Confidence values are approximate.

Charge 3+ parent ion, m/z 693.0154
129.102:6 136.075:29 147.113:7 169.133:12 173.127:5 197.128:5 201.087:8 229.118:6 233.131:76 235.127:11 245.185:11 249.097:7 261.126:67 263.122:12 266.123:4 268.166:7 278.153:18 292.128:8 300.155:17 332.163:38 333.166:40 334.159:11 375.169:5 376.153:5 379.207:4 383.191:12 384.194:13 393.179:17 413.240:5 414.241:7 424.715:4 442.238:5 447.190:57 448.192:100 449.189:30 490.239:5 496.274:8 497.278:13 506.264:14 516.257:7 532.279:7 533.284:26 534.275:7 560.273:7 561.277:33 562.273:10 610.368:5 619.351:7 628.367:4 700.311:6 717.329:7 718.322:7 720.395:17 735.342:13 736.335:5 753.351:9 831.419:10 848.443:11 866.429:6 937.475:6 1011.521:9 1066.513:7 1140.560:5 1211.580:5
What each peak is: 147.11 [y1 +K]; 278.15 [y2 +M]; 393.18 [y3 +D]; 506.26 [y4 +I]; 619.35 [y5 +I]; 720.40 [y6 +T]; 848.44 [y7 +Q]; 1011.52 [y8 +Y]; 1140.56 [y9 +E]; 1211.58 [y10 +A]; 266.12 [b2 +QH]; 379.21 [b3 +I]; 753.35 [b7]; 866.43 [b8 +L]; 937.48 [b9 +A]; 1066.51 [b10 +E]; 129.10 [y1-H2O]; 261.13 [y2-NH3]; 375.17 [y3-H2O]; 376.15 [y3-NH3]; 831.42 [y7-NH3]; 562.27 [y9-NH3++]; 249.10 [b2-NH3]; 735.34 [b7-H2O]; 424.72 [b8-H2O++]; 136.08 [imm. Y]
Peptide call: QHIGDTTLAEYQTIIDMK
P(correct): 0.99
Alternative assignments: none
Formula: C90H145N23O31S
Mass error: +2.2 ppm
Matched intensity: 32%
Cleavages seen: 13 of 17
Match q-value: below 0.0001
Observed mass: 2076.024 Da

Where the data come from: Digestion was done with trypsin. Acquired on Q Exactive with HCD.